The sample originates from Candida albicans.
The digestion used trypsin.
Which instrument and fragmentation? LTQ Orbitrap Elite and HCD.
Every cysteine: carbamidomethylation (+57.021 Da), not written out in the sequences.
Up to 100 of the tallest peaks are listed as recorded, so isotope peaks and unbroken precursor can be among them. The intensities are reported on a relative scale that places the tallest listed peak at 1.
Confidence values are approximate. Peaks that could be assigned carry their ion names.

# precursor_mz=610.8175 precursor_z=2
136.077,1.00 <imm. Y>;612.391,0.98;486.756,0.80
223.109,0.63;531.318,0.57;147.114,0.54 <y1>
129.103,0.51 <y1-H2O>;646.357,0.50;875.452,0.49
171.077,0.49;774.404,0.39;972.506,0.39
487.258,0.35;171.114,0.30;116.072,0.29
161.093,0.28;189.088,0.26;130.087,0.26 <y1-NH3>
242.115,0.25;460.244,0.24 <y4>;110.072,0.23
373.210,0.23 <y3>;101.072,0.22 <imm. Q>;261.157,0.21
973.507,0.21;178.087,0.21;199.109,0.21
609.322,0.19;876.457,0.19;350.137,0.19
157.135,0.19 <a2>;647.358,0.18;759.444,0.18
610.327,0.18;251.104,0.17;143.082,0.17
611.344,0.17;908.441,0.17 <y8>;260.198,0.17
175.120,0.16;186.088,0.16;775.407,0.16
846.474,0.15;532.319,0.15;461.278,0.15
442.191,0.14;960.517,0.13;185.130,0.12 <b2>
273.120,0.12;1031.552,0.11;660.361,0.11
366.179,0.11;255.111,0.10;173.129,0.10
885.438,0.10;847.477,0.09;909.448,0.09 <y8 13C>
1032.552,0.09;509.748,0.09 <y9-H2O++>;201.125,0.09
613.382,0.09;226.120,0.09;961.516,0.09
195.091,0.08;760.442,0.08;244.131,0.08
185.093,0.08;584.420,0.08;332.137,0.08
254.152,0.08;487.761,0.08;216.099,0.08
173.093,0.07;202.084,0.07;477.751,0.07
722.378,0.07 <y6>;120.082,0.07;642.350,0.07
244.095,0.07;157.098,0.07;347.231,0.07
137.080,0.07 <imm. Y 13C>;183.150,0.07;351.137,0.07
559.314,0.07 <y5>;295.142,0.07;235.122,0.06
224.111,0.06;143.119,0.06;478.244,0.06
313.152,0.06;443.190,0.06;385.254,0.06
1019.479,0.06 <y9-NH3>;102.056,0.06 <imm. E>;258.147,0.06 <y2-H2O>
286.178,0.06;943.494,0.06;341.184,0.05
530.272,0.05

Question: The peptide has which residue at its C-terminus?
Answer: K, lysine.

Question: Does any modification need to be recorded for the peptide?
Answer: No modifications to list.

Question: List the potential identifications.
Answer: LAQGEYVSPEK
Match probability: 95%
Likely interfering peptide: STANSIGQSLNK, 2+, precursor 610.32. Ions: b2 189.088, y2 261.157, y4 461.278, y6 646.357, y7 759.444, y8 846.474, y9 960.517, y10 1031.552